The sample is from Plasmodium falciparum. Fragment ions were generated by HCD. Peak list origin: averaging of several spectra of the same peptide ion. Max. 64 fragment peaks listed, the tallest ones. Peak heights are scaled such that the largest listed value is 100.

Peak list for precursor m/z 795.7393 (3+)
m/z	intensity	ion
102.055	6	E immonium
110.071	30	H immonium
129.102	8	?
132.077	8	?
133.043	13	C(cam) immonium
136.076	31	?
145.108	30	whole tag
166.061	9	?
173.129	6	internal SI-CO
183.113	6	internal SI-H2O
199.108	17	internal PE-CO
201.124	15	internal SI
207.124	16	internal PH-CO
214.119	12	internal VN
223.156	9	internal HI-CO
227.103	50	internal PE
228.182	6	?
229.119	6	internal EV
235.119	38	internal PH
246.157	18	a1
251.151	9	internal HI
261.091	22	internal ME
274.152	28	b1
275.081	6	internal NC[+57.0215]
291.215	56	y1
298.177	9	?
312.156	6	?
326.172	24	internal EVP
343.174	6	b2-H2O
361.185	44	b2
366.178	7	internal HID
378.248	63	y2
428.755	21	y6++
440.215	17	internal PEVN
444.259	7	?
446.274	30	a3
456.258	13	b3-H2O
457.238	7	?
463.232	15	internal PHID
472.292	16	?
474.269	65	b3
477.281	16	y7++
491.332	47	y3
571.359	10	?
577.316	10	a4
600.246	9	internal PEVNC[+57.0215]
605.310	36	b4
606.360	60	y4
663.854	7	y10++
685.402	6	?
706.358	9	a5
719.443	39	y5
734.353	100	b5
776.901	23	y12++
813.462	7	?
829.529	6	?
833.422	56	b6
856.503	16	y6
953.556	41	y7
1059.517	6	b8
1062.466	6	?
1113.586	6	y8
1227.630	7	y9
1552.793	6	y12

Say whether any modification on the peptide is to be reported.
Yes. On the peptide: an iTRAQ 4-plex tag on the N-terminus, carbamidomethylation on C11 and an iTRAQ 4-plex tag on K18.

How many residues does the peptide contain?
Residue count: 18.

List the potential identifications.
#1 [+144.1021]-ESIMEVPEVNC[+57.0215]PHIDISK[+144.1021] - 0.99